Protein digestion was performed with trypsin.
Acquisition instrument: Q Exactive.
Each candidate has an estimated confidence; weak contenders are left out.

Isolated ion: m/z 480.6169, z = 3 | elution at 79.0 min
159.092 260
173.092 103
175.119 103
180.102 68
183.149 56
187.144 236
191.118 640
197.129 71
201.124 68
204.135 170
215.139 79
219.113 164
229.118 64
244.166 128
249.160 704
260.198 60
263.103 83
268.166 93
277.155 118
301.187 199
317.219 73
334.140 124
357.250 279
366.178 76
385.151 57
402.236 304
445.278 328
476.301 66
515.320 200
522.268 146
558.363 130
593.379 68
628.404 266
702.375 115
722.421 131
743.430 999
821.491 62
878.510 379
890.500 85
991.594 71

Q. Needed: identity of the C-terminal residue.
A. The residue is lysine (K).

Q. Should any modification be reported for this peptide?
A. No modifications to list.

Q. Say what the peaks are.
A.
  260.198 y2 +LK
  357.250 y3 +P
  593.379 y5 +VH
  722.421 y6 +E
  821.491 y7 +V
  878.510 y8 +G
  991.594 y9 +L
  277.155 b2 +YI
  476.301 y4-H2O
  249.160 a2
  366.178 internal EVH

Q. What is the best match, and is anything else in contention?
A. YIATLGVEVHPLK
Confidence: 99%
Next best: none close

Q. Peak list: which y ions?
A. y2, y3, y5, y6, y7, y8 and y9.

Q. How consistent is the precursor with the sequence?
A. Calculated m/z: 480.6134; error: +7.3 ppm.

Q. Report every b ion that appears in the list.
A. b2.

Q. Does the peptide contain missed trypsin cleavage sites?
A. No site was missed.